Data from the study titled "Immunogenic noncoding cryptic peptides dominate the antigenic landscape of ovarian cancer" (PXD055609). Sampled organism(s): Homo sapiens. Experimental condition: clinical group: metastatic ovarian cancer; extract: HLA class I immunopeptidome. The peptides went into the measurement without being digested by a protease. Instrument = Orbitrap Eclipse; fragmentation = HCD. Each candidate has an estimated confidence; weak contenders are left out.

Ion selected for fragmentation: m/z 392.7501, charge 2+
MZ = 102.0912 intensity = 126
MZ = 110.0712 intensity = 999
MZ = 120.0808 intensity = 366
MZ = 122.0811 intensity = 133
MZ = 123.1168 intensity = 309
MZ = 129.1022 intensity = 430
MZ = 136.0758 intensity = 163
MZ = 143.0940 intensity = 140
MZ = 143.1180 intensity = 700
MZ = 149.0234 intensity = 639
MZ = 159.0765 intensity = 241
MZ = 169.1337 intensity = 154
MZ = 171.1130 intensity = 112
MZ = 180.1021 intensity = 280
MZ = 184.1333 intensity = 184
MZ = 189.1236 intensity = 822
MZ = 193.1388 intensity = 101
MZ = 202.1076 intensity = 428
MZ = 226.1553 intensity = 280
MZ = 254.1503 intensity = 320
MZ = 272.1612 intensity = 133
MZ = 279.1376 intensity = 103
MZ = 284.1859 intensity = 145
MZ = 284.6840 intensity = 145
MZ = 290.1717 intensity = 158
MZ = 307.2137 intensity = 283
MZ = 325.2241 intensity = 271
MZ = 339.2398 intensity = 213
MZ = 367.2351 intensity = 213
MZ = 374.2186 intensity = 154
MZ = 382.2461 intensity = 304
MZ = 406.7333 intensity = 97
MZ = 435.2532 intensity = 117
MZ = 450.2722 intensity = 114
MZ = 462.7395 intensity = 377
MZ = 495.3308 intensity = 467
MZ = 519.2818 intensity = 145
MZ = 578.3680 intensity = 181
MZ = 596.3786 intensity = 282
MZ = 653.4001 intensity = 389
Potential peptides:
  KPVGLTGL (prob. 0.99)
Mass error: +0.3 ppm; Share of listed intensity explained: 38%; Bond coverage: 6 of 7; Protein match: Integrator complex subunit 12 (INTS12, Q96CB8); Position in protein: 329-336; Protein's organism: Homo sapiens; Precursor neutral mass: 783.486 Da; Order not fixed by the main ion series: K1-P2
Peak identities:
MZ = 102.0912 intensity = 126 assignment = unknown
MZ = 110.0712 intensity = 999 assignment = unknown
MZ = 120.0808 intensity = 366 assignment = unknown
MZ = 122.0811 intensity = 133 assignment = unknown
MZ = 123.1168 intensity = 309 assignment = unknown
MZ = 129.1022 intensity = 430 assignment = unknown
MZ = 136.0758 intensity = 163 assignment = unknown
MZ = 143.0940 intensity = 140 assignment = unknown
MZ = 143.1180 intensity = 700 assignment = unknown
MZ = 149.0234 intensity = 639 assignment = unknown
MZ = 159.0765 intensity = 241 assignment = unknown
MZ = 169.1337 intensity = 154 assignment = unknown
MZ = 171.1130 intensity = 112 assignment = y2-18
MZ = 180.1021 intensity = 280 assignment = unknown
MZ = 184.1333 intensity = 184 assignment = unknown
MZ = 189.1236 intensity = 822 assignment = y2
MZ = 193.1388 intensity = 101 assignment = unknown
MZ = 202.1076 intensity = 428 assignment = unknown
MZ = 226.1553 intensity = 280 assignment = b2
MZ = 254.1503 intensity = 320 assignment = internal-PVG
MZ = 272.1612 intensity = 133 assignment = y3-18
MZ = 279.1376 intensity = 103 assignment = unknown
MZ = 284.1859 intensity = 145 assignment = unknown
MZ = 284.6840 intensity = 145 assignment = unknown
MZ = 290.1717 intensity = 158 assignment = y3
MZ = 307.2137 intensity = 283 assignment = b3-18
MZ = 325.2241 intensity = 271 assignment = b3
MZ = 339.2398 intensity = 213 assignment = unknown
MZ = 367.2351 intensity = 213 assignment = internal-PVGL
MZ = 374.2186 intensity = 154 assignment = unknown
MZ = 382.2461 intensity = 304 assignment = b4
MZ = 406.7333 intensity = 97 assignment = unknown
MZ = 435.2532 intensity = 117 assignment = unknown
MZ = 450.2722 intensity = 114 assignment = unknown
MZ = 462.7395 intensity = 377 assignment = unknown
MZ = 495.3308 intensity = 467 assignment = b5
MZ = 519.2818 intensity = 145 assignment = unknown
MZ = 578.3680 intensity = 181 assignment = b6-18
MZ = 596.3786 intensity = 282 assignment = b6
MZ = 653.4001 intensity = 389 assignment = b7